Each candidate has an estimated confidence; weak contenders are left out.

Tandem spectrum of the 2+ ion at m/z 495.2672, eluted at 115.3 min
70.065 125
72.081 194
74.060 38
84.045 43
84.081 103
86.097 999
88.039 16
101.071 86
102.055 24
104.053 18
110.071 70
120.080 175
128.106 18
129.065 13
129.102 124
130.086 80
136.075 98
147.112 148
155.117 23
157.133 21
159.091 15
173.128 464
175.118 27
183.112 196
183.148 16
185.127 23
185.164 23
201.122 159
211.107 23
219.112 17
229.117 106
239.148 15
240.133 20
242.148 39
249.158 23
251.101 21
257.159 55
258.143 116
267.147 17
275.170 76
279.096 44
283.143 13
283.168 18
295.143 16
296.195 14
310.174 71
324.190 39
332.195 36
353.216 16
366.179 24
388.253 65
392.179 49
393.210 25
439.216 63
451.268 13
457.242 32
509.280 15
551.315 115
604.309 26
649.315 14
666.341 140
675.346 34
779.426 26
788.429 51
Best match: [Gln->pyro-Glu]-QVLDYLQK, probability 99%
Error: -3.1 ppm
Cleavages seen: 6 of 7
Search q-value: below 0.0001
Taxon: Sparus aurata
Precursor neutral mass: 988.520 Da
Order not shown by the fragments: Q1-V2
Interpreted peaks:
mz,ion
72.081,imm. V
84.045,a1
84.081,imm. K-17
86.097,imm. L/I
88.039,imm. D
101.071,imm. Q
129.102,y1-18
130.086,y1-17
136.075,imm. Y
147.112,y1
183.112,a2
201.122,LD-28 internal
211.107,b2
229.117,LD internal
242.148,LQ internal
251.101,DY-28 internal
257.159,y2-18
258.143,y2-17
275.170,y2
279.096,DY internal
296.195,a3
324.190,b3
388.253,y3
392.179,LDY internal
439.216,b4
551.315,y4
649.315,y5-17
666.341,y5
779.426,y6

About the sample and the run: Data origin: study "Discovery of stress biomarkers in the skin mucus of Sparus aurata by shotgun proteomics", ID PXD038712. The specimen is from Sparus aurata. Sample details: material: skin mucus; treatment: hypoxia. enzyme=trypsin. Data acquired on Q Exactive.